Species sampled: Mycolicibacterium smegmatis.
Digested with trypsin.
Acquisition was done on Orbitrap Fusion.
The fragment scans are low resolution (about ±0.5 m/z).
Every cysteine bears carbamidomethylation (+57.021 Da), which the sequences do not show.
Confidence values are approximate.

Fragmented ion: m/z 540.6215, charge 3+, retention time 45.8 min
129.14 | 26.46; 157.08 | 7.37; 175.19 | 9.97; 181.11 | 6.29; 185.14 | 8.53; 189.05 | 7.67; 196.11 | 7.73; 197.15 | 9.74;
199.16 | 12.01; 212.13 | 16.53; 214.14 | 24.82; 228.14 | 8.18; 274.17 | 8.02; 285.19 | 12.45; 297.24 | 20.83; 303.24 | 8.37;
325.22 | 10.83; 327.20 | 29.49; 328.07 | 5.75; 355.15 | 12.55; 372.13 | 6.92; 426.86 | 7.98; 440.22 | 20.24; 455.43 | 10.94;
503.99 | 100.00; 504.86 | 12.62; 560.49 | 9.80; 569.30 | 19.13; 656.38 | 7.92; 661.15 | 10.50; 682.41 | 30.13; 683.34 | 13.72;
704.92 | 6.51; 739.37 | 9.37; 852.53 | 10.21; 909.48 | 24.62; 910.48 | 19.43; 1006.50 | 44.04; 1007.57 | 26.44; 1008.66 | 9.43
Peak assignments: y1-H2O 157.08; y1 175.19; a2 189.05; b2-H2O 199.16; b3 274.17; y2 303.24; b4-H2O 355.15; y7++ 426.86; y3 440.22; y8++ 455.43; y9++ 503.99; y10++ 560.49; y4 569.30; y5 682.41; y5 isotope 683.34; y7 852.53; y8 909.48; y9 1006.50; y9 isotope 1007.57
Best hit: ESGVQIPGGIIEHQR, 99%
Molecular formula: C69H114N22O23
Calculated monoisotopic mass: 1618.8427 Da
Error: -0.0 ppm
Explained intensity: 59%
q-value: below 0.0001
Precursor neutral mass: 1618.843 Da
Order not fixed by the main ion series: E1-G3, V4-Q5, G9-I10